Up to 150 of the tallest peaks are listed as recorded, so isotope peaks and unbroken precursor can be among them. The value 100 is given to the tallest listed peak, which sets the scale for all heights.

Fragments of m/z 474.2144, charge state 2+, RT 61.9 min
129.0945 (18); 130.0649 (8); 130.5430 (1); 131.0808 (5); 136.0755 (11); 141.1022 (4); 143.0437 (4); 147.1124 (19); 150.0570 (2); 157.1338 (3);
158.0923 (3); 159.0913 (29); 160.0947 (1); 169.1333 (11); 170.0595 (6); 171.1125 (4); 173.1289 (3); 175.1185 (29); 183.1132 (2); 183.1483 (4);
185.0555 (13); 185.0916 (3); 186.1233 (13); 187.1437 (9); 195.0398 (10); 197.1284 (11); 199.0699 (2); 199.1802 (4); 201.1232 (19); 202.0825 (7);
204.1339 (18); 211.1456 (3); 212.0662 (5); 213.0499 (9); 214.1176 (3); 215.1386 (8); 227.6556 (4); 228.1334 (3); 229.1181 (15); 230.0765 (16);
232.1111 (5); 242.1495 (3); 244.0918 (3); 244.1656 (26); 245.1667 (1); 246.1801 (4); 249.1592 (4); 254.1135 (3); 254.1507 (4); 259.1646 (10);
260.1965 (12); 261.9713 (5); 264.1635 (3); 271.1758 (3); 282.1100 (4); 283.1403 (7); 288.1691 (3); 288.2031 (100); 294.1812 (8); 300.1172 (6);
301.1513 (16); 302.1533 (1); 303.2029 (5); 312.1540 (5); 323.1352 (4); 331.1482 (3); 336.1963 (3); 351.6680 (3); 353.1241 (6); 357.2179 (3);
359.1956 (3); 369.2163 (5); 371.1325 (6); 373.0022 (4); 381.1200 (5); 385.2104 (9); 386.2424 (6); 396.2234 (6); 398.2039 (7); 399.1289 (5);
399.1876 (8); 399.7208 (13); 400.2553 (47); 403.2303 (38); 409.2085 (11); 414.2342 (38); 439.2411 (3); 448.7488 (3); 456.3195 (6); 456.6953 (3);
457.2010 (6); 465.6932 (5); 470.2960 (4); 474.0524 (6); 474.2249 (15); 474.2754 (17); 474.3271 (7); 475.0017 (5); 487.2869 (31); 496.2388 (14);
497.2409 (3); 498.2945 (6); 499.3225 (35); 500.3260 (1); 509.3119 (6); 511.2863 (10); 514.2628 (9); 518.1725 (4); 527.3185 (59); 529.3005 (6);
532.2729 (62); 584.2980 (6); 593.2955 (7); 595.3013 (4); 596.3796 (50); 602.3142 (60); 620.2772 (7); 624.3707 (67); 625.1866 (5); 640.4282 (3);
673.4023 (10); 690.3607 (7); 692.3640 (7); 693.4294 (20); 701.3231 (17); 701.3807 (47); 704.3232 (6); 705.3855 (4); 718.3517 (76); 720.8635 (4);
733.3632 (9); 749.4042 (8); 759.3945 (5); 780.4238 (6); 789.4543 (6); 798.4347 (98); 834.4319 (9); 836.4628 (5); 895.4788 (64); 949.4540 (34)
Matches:
- DNWEDLR: 98%
Chemical formula: C40H58N12O15
Calculated mass: 946.4145 Da
Precursor error: -0.2 ppm
Explained intensity: 23%
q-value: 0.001
Order not shown by the fragments: D1-N2
Ion assignments:
y1-NH3: 158.0923
Imm-W: 159.0913
Imm-W iso1: 160.0947
y1: 175.1185
a2: 202.0825
b2-H2O: 212.0662
b2-NH3: 213.0499
b2: 230.0765
y2-NH3: 271.1758
y2: 288.2031
b3-NH3: 399.1289
y3: 403.2303
y4-H2O: 514.2628
y4: 532.2729
y5-NH3: 701.3231
y5: 718.3517
Probably mixed in: GKDILPPVDSPVGK [z=3] - y1 147.1124, b2 186.1233, y2 204.1339, b3 301.1513, y3 303.2029, y4 400.2553, b4 414.2342, y5 487.2869, b5 527.3185, y6 602.3142, b6 624.3707, y7 701.3807, y8 798.4347

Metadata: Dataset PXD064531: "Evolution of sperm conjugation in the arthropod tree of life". Sample conditions: organism: Cuerna striata; material: spermatostyles (pooled from several males); extract: SDS-PAGE gel slice, in-gel tryptic digest; fraction: gel slice 3. The peptides come from proteins digested with trypsin. The instrument used was Orbitrap Fusion Lumos.